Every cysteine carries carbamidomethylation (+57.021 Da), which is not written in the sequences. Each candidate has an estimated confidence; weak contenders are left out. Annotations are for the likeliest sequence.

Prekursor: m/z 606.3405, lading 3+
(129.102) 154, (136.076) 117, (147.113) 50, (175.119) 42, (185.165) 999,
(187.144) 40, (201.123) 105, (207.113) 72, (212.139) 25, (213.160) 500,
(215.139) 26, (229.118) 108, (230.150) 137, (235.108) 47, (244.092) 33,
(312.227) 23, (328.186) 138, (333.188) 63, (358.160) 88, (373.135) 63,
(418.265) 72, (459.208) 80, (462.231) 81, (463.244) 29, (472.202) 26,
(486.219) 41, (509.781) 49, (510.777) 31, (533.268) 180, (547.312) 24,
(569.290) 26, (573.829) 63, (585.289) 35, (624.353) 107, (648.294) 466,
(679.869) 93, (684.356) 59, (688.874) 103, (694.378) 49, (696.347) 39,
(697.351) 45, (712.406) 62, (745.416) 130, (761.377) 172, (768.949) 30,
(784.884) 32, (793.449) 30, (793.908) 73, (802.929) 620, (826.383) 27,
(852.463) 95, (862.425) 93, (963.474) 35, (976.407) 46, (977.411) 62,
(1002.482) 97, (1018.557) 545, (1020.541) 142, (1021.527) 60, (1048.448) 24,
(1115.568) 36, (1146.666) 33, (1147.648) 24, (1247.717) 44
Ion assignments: y(1)+ +K at 147.113, y(4)+ +TGI at 418.265, y(5)+ +E at 547.312, y(6)+ +F at 694.378, y(7)+ +V at 793.449, y(9)+ +PQ at 1018.557, y(9)++ at 509.781, y(10)++ +K at 573.829, y(11)++ +T at 624.353, y(12)++ +E at 688.874, y(13)++ +L at 745.416, y(14)++ +D at 802.929, y(15)++ +V at 852.463, b(2)+ +LV at 213.160, b(3)+ +D at 328.186, y(1)-H2O+ at 129.102, y(4)-NH3++ at 201.123, y(12)-H2O++ at 679.869, a(2)+ at 185.165, int. TK-H2O at 212.139, int. DL at 229.118, int. TK at 230.150, int. DLE at 358.160, int. DLET at 459.208
Assignment: LVDLETKPQVFETGIK 99%
Modifications: none
Formula: C83H137N19O26
Precursor mass error: +0.8 ppm
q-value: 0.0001
Protein match: ATP synthase subunit beta (atpD, P26527)
Measured neutral mass: 1816.000 Da

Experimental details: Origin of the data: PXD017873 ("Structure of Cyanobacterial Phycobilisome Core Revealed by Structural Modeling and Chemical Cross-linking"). Sample origin: Synechocystis sp. PCC 6803 substr. GT-S. Sample conditions: treatment: BS3 chemical cross-linking. The digesting enzyme was trypsin. Recorded on Q Exactive HF.